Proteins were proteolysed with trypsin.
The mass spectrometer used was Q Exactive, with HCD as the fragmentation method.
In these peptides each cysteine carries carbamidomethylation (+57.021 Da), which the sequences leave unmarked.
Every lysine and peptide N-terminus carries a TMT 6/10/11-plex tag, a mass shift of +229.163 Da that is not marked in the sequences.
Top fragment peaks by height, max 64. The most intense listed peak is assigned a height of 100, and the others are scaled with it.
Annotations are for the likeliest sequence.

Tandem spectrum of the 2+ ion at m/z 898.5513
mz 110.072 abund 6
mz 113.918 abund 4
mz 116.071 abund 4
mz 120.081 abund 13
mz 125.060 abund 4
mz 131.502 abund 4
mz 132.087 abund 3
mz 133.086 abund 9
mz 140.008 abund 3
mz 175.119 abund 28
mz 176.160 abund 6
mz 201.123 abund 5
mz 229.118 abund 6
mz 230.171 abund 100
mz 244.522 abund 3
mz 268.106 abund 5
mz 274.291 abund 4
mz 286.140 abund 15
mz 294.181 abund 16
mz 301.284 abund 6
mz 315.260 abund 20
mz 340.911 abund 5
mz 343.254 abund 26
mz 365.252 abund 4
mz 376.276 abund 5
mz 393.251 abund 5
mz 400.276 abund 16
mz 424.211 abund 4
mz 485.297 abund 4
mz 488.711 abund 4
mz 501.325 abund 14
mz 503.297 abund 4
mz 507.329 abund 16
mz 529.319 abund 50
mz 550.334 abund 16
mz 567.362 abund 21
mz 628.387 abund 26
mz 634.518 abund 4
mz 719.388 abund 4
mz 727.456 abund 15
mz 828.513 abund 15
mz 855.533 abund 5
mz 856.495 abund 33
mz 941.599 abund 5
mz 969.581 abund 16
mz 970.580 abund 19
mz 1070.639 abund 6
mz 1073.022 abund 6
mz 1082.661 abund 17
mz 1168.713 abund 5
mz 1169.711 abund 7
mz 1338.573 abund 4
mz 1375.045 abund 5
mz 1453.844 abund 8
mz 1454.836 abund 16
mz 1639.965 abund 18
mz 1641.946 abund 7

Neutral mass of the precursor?
It comes to 1795.088 Da, via (m/z − 1.00728) × 2.

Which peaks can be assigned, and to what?
y1 175.119
y5 567.362
y10 1168.713
y13 1453.844
b1 343.254
b2 400.276
b3 529.319
b4 628.387
b5 727.456
b6 856.495
b7 969.581
b8 1082.661
y5-NH3 550.334
a1 315.260
a3 501.325
int EV-CO 201.123
int EV 229.118
int GEV 286.140
int PPV 294.181
int PPVV 393.251
imm F 120.081
whole tag 230.171
b7 M+1 970.580
y10 M+1 1169.711

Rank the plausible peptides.
LGEVVELLFPPVVR
Confidence: 99%